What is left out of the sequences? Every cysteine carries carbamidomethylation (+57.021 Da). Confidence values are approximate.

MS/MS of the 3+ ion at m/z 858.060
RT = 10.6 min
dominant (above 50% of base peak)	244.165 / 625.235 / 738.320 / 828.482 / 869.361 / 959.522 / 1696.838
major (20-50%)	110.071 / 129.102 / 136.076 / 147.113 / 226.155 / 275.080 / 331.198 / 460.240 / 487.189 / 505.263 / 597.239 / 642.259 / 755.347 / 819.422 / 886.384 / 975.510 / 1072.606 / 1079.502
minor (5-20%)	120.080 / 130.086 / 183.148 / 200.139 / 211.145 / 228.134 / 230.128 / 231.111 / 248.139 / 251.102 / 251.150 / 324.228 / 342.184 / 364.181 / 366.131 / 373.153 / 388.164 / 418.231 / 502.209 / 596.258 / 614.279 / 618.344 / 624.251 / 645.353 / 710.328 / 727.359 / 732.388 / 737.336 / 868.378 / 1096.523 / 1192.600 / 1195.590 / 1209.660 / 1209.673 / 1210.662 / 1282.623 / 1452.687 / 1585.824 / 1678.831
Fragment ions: 120.080 -> imm F, 129.102 -> y1-18, 130.086 -> y1-17, 136.076 -> imm Y, 147.113 -> y1, 200.139 -> a2, 228.134 -> b2, 388.164 -> b3, 460.240 -> y4, 502.209 -> b4, 645.353 -> y6, 732.388 -> y7, 819.422 -> y8, 975.510 -> y10, 1195.590 -> y12, 1282.623 -> y13
Best match: INCNIFSYDYSGYGVSSGKPSEK - 99%
Chemical formula: C113H166N28O39S | Monoisotopic mass: 2571.1588 Da | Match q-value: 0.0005 | Residues whose order the peaks leave open: I1-N2, I5-Y10, G12-Y13, G14-V15, G18-K19, P20-E22

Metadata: Experimental condition: material: cells. The enzyme used for digestion was trypsin. Acquired on Orbitrap Fusion Lumos.